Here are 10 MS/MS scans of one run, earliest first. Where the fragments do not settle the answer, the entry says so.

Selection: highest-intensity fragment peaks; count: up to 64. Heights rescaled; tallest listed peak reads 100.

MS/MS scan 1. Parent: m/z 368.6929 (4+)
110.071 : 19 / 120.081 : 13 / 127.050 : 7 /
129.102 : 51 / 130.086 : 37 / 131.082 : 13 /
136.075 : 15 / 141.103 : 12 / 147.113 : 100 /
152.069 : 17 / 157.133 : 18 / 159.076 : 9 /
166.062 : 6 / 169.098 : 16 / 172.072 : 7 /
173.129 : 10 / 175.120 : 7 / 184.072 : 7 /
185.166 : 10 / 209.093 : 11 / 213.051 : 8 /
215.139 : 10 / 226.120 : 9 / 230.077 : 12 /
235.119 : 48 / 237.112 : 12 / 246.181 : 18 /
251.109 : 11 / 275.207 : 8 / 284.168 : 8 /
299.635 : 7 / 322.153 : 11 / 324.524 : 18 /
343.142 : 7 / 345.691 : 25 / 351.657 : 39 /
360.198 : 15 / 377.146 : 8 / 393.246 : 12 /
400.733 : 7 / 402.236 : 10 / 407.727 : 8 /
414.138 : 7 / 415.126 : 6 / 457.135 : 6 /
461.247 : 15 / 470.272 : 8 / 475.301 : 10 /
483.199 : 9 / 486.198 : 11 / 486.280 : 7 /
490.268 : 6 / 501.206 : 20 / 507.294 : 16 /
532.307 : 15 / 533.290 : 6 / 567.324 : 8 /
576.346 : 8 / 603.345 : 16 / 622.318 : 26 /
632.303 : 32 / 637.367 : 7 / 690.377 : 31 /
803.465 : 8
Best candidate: unidentified

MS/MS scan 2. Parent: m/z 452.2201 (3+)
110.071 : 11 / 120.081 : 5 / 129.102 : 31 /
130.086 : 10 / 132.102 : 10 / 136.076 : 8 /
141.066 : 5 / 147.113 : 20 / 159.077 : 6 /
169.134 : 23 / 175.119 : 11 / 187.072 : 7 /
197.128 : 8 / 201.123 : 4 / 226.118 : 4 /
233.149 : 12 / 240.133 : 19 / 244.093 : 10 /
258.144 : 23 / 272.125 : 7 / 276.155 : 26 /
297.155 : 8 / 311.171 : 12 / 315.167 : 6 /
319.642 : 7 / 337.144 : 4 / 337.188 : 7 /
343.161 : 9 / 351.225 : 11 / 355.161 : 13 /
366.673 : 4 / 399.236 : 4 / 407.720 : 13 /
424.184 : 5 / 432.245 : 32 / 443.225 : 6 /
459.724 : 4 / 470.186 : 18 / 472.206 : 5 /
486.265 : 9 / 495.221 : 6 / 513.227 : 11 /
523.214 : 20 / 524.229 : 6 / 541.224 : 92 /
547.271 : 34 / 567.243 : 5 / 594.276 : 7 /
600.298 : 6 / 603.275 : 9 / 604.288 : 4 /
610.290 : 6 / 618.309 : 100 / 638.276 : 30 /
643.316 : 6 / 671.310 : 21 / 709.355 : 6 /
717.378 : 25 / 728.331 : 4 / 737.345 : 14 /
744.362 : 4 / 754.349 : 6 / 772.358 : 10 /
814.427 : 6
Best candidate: E(-h2o)KDDAPVADGVEK
Confidence in the match: 0.55
Not ruled out: EKD(-h2o)DAPVADGVEK (confidence 0.20); EKDD(-h2o)APVADGVEK (confidence 0.15)
Positional isomers that this scan does not fully resolve.
Ions assigned for the first candidate: 147.113 [y1] | 276.155 [y2] | 432.245 [y4] | 547.271 [y5] | 618.309 [y6] | 717.378 [y7] | 814.427 [y8] | 407.720 [y8++] | 240.133 [b2] | 355.161 [b3] | 470.186 [b4] | 541.224 [b5] | 638.276 [b6] | 319.642 [b6++] | 737.345 [b7] | 129.102 [y1-H2O] | 130.086 [y1-NH3] | 258.144 [y2-H2O] | 600.298 [y6-H2O] | 523.214 [b5-H2O] | 513.227 [a5] | 709.355 [a7] | 159.077 [internal DA-CO] | 169.134 [internal PV-CO] | 187.072 [internal DA] | 197.128 [internal PV] | 244.093 [internal ADG] | 272.125 [internal DGV] | 343.161 [internal VADG]

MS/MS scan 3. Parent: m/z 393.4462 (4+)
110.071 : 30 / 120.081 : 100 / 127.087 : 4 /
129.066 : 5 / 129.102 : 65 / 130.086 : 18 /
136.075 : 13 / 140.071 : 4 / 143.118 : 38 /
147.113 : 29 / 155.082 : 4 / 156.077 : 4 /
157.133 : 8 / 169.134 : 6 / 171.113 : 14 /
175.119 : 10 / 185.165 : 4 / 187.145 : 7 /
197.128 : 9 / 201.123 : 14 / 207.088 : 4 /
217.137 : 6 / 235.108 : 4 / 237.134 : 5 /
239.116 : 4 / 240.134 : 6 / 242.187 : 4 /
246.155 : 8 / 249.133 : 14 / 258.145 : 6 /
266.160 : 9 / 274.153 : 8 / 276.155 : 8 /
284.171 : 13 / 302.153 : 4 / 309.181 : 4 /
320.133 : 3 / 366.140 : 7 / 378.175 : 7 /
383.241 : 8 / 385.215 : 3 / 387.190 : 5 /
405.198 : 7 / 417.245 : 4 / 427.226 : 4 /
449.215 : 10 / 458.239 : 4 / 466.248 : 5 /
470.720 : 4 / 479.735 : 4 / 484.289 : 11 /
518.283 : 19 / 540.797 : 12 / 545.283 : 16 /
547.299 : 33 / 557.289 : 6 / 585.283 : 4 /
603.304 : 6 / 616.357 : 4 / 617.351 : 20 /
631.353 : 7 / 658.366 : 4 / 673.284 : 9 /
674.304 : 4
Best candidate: KHEAFET(-h2o)DFTVHK
Confidence in the match: 0.50
Not ruled out: KHEAFETD(-h2o)FTVHK (confidence 0.20); KHEAFE(-h2o)TDFTVHK (confidence 0.20)
Positional isomers that this scan does not fully resolve.
Ions assigned for the first candidate: 147.113 [y1] | 284.171 [y2] | 383.241 [y3] | 484.289 [y4] | 631.353 [y5] | 479.735 [y8++] | 266.160 [b2] | 466.248 [b4] | 470.720 [b8++] | 129.102 [y1-H2O] | 130.086 [y1-NH3] | 249.133 [b2-NH3] | 378.175 [b3-NH3] | 449.215 [b4-NH3] | 110.071 [immonium H] | 120.081 [immonium F]

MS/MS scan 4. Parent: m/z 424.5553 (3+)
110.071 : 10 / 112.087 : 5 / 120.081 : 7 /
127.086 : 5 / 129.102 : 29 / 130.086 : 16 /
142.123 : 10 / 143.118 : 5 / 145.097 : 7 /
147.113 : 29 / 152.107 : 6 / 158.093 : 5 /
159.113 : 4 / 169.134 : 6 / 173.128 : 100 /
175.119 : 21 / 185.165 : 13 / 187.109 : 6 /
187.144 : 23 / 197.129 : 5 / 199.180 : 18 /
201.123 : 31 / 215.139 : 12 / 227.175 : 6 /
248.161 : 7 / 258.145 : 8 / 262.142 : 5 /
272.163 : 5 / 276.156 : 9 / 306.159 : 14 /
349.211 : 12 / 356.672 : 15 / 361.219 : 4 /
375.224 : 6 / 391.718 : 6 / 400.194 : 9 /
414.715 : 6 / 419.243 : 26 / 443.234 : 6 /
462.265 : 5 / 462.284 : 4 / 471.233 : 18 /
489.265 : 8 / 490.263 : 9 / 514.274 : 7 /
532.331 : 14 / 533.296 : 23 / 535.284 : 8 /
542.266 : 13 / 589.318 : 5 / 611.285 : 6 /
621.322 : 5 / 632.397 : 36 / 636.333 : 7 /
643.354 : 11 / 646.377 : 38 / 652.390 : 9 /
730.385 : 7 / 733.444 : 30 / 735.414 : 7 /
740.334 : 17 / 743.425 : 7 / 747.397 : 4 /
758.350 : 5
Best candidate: NREAAS(-h2o)ELLMR
Confidence in the match: 0.50
Not ruled out: NREAASE(-h2o)LLMR (confidence 0.40)
Positional isomers that this scan does not fully resolve.
Ions assigned for the first candidate: 175.119 [y1] | 306.159 [y2] | 419.243 [y3] | 532.331 [y4] | 730.385 [y6] | 400.194 [b3] | 471.233 [b4] | 542.266 [b5] | 611.285 [b6] | 740.334 [b7] | 158.093 [y1-NH3] | 643.354 [y5-H2O] | 443.234 [a4] | 514.274 [a5] | 636.333 [parent++] | 112.087 [immonium R-NH3]

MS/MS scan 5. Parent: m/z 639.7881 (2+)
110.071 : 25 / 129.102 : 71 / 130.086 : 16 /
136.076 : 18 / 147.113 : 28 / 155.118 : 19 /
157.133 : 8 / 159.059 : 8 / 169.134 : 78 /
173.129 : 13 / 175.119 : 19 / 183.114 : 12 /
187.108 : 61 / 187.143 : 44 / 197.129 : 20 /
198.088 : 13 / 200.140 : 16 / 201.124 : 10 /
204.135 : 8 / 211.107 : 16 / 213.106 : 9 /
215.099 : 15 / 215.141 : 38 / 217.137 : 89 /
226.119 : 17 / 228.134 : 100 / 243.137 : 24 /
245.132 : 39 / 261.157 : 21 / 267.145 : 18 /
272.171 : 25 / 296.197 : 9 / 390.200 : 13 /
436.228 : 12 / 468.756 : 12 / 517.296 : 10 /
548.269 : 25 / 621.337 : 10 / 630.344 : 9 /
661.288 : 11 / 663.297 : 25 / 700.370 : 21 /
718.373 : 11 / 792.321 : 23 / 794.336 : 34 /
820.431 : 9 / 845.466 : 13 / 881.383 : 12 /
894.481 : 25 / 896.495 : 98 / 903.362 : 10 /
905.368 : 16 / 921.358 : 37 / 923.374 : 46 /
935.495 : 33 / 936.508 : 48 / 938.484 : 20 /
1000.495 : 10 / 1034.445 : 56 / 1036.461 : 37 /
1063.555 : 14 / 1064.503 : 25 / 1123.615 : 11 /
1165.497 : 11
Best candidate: no confident match

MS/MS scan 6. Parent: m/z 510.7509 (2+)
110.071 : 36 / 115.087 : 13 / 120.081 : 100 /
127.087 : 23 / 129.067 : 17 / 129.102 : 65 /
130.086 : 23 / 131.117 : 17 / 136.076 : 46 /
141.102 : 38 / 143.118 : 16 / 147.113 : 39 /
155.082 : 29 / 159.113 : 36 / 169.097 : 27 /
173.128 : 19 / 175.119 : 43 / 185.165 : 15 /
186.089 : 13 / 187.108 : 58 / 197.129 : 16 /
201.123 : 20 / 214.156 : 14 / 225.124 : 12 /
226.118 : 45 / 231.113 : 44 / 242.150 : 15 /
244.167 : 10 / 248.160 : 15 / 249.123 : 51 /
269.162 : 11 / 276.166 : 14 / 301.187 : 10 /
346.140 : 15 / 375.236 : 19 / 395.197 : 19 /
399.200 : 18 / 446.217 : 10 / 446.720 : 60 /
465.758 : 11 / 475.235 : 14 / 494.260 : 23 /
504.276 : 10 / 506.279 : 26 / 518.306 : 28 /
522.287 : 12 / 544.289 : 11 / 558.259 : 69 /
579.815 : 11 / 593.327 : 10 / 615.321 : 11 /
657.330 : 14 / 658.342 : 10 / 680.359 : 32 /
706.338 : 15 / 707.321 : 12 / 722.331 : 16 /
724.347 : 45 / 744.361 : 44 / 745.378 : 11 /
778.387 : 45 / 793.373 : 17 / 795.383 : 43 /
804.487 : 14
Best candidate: AGPAW(diox)MVTR
Confidence in the match: 0.90
Elemental formula: C44H69N13O13S; Backbone bonds with an ion: 8 of 8; Order taken from the database: none
Ions assigned: 175.119 [y1] | 276.166 [y2] | 375.236 [y3] | 506.279 [y4] | 724.347 [y5] | 795.383 [y6] | 446.720 [y7++] | 475.235 [y8++] | 129.067 [b2] | 226.118 [b3] | 706.338 [y5-H2O] | 707.321 [y5-NH3]

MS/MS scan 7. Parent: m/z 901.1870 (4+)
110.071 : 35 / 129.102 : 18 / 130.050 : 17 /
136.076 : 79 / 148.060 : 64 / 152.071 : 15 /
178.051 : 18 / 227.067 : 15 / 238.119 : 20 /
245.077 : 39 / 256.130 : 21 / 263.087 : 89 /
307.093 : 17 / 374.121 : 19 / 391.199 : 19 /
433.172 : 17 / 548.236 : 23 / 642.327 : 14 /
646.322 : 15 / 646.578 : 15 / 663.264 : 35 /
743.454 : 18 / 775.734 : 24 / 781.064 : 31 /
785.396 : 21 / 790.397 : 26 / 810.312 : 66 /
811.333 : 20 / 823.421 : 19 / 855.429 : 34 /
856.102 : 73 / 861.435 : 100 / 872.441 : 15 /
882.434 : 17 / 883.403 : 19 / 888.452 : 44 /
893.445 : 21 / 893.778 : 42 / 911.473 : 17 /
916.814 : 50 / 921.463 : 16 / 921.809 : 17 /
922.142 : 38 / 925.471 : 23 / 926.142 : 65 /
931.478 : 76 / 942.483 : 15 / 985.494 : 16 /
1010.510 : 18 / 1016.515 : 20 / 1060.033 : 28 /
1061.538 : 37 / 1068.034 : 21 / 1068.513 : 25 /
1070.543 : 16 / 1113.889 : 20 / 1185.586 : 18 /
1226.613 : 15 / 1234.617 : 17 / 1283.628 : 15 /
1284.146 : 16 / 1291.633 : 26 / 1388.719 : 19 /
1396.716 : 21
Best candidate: none found

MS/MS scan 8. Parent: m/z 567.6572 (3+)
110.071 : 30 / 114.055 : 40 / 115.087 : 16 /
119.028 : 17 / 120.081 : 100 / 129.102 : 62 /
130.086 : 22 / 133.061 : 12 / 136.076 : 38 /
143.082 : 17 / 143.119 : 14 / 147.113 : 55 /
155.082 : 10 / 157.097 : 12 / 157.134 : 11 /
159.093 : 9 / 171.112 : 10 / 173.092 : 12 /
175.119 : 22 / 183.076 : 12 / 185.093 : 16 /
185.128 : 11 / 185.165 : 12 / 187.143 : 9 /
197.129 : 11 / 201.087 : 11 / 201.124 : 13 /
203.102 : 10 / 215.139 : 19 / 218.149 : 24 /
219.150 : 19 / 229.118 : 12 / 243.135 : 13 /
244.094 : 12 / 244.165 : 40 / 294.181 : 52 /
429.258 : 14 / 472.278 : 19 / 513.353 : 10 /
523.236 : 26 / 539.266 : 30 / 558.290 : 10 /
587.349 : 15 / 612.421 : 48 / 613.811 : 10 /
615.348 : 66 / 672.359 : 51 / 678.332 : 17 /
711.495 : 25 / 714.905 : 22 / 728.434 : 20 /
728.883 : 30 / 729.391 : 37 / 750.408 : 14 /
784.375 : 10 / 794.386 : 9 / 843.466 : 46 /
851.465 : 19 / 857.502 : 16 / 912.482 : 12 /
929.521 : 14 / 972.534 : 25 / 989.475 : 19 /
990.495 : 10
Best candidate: unassigned

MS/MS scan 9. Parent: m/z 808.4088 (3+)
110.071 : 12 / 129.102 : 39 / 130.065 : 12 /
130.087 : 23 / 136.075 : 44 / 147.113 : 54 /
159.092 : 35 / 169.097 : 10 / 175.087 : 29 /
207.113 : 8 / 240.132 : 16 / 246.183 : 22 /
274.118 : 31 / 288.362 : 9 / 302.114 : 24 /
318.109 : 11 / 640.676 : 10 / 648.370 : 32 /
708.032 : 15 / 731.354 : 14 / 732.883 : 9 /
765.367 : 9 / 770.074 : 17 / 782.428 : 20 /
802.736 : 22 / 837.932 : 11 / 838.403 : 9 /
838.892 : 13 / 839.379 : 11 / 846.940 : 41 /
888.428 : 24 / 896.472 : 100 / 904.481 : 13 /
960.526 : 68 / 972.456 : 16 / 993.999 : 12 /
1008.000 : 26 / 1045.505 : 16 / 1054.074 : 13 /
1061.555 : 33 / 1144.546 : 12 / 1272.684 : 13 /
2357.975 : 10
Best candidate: DWW(ox)KVEVNDRQGFVPAAYVK
Confidence in the match: 0.70
Ions assigned: 147.113 [y1] | 246.183 [y2] | 648.370 [y6] | 732.883 [y13++] | 782.428 [y14++] | 846.940 [y15++] | 896.472 [y16++] | 960.526 [y17++] | 1061.555 [y18++] | 302.114 [b2] | 731.354 [b5] | 765.367 [b12++] | 838.892 [b13++] | 888.428 [b14++] | 972.456 [b16++] | 1008.000 [b17++] | 129.102 [y1-H2O] | 130.087 [y1-NH3] | 837.932 [y15-H2O++] | 274.118 [a2] | 802.736 [parent-NH3+++] | 169.097 [internal PA] | 240.132 [internal PAA] | 136.075 [immonium Y] | 159.092 [immonium W]

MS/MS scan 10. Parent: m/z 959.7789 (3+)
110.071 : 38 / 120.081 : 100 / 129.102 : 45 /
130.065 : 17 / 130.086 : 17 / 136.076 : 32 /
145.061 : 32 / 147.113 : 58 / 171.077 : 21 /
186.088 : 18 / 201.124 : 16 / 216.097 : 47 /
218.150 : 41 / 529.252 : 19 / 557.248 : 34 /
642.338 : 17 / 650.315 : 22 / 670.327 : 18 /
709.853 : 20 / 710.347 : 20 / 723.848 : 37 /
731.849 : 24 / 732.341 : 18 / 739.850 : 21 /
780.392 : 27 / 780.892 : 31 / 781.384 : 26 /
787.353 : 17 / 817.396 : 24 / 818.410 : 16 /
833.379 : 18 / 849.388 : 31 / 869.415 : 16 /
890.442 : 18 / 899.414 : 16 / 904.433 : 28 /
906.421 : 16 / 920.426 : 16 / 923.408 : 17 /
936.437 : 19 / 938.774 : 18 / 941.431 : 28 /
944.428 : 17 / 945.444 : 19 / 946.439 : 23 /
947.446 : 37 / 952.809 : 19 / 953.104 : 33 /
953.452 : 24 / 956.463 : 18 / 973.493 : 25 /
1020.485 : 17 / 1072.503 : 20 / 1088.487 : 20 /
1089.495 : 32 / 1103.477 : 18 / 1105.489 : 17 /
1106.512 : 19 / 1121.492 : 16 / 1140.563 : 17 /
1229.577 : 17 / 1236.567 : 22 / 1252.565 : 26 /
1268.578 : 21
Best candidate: QQC(cam)LREEQVNNSTVSEAEQEELQ(deam)K
Confidence in the match: 0.25
Not ruled out: QQC(cam)LREEQVNNSTVSEAEQ(deam)EELQK (confidence 0.10); QQC(cam)LREEQVNNSTVSEAEQEELQK picked at isotope +1 (confidence 0.05); QQC(cam)LREEQVNN(deam)STVSEAEQEELQK (confidence 0.05)
Either deamidation, or the instrument picked a heavier isotope.
Ions assigned for the first candidate: 147.113 [y1] | 904.433 [y7] | 739.850 [y13++] | 944.428 [b7] | 1072.503 [b8] | 129.102 [y1-H2O] | 130.086 [y1-NH3] | 1268.578 [b10-NH3]

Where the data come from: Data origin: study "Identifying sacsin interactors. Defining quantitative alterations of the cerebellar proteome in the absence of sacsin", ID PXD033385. The study covers Homo sapiens and Mus musculus. The sample was digested using trypsin. Fragmentation was done with HCD.